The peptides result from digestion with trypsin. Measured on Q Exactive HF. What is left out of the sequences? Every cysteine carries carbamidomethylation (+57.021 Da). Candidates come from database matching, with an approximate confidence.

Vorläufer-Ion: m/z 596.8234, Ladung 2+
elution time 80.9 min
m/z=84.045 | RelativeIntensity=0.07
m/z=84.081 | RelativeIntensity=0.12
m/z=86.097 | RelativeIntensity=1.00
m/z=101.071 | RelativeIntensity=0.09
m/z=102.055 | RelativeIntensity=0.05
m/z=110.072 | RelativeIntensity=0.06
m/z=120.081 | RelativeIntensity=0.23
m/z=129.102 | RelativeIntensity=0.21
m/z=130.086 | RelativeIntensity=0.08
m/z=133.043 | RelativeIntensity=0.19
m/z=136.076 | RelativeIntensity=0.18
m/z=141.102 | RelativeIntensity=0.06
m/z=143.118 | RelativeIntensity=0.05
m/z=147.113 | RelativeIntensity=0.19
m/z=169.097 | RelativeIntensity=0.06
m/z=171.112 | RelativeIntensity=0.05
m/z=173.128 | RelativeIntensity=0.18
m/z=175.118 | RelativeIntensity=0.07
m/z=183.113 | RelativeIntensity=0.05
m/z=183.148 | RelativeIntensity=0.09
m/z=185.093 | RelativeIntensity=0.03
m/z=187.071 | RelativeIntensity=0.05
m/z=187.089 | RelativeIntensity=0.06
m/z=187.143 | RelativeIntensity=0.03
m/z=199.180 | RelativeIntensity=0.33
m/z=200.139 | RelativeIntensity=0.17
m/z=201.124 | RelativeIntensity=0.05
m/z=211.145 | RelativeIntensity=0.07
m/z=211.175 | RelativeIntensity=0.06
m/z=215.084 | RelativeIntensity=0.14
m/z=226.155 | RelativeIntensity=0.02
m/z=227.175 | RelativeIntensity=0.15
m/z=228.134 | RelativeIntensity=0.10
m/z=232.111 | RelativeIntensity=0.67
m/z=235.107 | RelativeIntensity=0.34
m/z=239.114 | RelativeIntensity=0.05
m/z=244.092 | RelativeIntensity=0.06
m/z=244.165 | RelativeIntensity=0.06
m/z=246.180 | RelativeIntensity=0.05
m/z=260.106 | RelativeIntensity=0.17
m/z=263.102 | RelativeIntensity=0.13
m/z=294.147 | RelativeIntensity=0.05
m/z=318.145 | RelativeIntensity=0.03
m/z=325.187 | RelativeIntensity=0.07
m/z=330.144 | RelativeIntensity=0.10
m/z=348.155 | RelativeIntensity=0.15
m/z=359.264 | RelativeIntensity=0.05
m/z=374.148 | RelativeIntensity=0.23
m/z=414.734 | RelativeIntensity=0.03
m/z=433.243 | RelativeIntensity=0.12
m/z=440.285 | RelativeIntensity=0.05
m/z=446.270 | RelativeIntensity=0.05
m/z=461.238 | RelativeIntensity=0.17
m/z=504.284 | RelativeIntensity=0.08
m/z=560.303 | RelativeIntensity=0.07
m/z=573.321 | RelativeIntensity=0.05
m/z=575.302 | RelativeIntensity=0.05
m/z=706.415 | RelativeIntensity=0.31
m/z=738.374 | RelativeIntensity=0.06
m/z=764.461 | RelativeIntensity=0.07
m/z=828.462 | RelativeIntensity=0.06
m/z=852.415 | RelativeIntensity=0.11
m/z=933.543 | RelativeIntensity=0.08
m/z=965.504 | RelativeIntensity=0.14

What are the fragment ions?
y1 at 147.11, y2 at 246.18, y3 at 359.26, y6 at 706.42, y8 at 933.54, b2 at 260.11, b3 at 374.15, y1-H2O at 129.10, y1-NH3 at 130.09, a1 at 133.04, a2 at 232.11, int(IP-CO) at 183.15, int(PS) at 185.09, int(NI-CO) at 200.14, int(IP) at 211.15, int(NI) at 228.13, int(NIP) at 325.19, int(PSY-H2O) at 330.14, int(PSY) at 348.16, int(IPSY) at 461.24, int(PSYLV) at 560.30, Imm-K-NH3 at 84.08, Imm-L/I at 86.10, Imm-Y at 136.08

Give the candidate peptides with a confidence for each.
- CVNIPSYLVK (99%)

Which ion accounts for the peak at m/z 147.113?
Ion y1 is the peak at m/z 147.113: the last residue (K), charge 1+.

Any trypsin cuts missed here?
Missed sites: 0.

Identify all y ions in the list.
y1, y2, y3, y6 and y8.